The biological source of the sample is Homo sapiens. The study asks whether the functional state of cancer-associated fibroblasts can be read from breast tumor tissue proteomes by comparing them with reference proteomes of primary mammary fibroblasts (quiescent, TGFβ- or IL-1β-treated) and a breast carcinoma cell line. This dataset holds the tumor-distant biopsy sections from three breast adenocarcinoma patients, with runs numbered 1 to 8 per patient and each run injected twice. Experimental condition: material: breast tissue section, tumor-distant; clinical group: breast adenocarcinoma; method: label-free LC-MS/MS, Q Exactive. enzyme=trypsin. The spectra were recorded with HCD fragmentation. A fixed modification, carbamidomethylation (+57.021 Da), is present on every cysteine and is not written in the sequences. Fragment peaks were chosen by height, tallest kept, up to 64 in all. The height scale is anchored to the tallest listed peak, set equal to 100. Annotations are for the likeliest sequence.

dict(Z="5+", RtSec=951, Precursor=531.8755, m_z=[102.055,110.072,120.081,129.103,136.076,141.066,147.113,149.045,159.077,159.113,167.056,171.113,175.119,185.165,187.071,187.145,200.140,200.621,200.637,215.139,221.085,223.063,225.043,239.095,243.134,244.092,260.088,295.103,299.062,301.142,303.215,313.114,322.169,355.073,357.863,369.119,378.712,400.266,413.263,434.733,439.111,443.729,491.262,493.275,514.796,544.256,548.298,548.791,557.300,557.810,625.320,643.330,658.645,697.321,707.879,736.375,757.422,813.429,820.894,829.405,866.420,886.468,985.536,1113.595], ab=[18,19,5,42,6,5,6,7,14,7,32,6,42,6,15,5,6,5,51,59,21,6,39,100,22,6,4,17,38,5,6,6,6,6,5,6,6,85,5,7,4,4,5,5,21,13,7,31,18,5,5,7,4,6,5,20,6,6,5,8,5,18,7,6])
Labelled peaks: y1 +R = 175.119, y2 +K = 303.215, y3 +P = 400.266, y3²⁺ = 200.637, y6 +NKD = 757.422, y7 +E = 886.468, y8 +V = 985.536, y8²⁺ = 493.275, y9 +Q = 1113.595, y9²⁺ = 557.300, y12²⁺ +DSV = 707.879, y13²⁺ +G = 736.375, y13³⁺ = 491.262, y15²⁺ +GE = 829.405, b2 +IE = 243.134, y7-H2O²⁺ = 434.733, y9-H2O²⁺ = 548.298, y9-NH3²⁺ = 548.791, y15-NH3²⁺ = 820.894, a2 = 215.139, int. GE-CO = 159.077, int. AV = 171.113, int. GE = 187.071, int. EN = 244.092, int. GDS = 260.088, int. PHHTAV = 643.330, immonium E = 102.055, immonium H = 110.072
Candidate peptides:
  IEPHHTAVLGEGDSVQVENKDPKR 0.90
Modified residues: none
Formula: C113H183N35O39
Error: -0.0 ppm
Matched intensity: 52%
Protein match: Pirin (PIR, O00625)
Measured neutral mass: 2654.341 Da
Residues whose order the peaks leave open: I1-E2, P3-L9, G10-E11, D13-V15, N19-D21